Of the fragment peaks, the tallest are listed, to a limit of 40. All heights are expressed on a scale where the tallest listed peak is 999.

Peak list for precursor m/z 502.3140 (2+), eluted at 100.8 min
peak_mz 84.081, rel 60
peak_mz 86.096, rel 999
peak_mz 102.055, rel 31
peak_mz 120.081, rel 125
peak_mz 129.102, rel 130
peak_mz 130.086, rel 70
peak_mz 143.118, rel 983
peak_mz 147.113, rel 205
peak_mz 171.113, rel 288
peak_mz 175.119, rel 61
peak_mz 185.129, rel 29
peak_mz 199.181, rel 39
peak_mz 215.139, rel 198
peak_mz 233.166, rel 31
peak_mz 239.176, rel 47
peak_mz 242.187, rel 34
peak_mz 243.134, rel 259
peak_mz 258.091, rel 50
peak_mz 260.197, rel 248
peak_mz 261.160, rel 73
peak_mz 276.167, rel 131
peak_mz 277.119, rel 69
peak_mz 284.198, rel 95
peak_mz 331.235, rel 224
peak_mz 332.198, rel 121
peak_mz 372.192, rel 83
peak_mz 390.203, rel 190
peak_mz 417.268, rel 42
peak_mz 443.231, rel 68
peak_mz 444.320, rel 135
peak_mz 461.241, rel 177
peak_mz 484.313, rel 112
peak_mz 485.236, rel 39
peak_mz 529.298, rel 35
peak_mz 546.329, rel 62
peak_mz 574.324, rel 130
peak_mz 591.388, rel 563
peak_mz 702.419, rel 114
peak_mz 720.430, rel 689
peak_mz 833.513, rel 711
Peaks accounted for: y1 +K at 147.11; y2 +L at 260.20; y3 +A at 331.24; y4 +L at 444.32; y5 +F at 591.39; y6 +E at 720.43; y7 +L at 833.51; b2 +GL at 171.11; b3 +L at 284.20; y1-H2O at 129.10; y1-NH3 at 130.09; y2-H2O at 242.19; y6-H2O at 702.42; a2 at 143.12; internal LA at 185.13; internal LE-CO at 215.14; internal FL-CO at 233.17; internal LE at 243.13; internal FL at 261.16; internal EF at 277.12; internal FLA at 332.20; internal LEF-H2O at 372.19; internal LEF at 390.20; internal EFLA at 461.24; imm. K-NH3 at 84.08; imm. L/I at 86.10; imm. E at 102.06; imm. F at 120.08
Peptide call: GLLEFLALK (almost certain)
Modified residues: none | Molecular formula: C49H82N10O12 | Monoisotopic mass: 1002.6114 Da | Precursor mass error: +2.1 ppm | Protein match: Uncharacterized protein (TGME49_215710, S8EVP9) | Position in protein: 365-373 | Neutral mass: 1002.613 Da | Residues whose order the peaks leave open: G1-L2

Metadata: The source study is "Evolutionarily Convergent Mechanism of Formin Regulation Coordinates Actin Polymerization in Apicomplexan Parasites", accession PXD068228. The sample was prepared from Toxoplasma gondii ME49. Digestion was done with trypsin. Measured on Orbitrap Eclipse.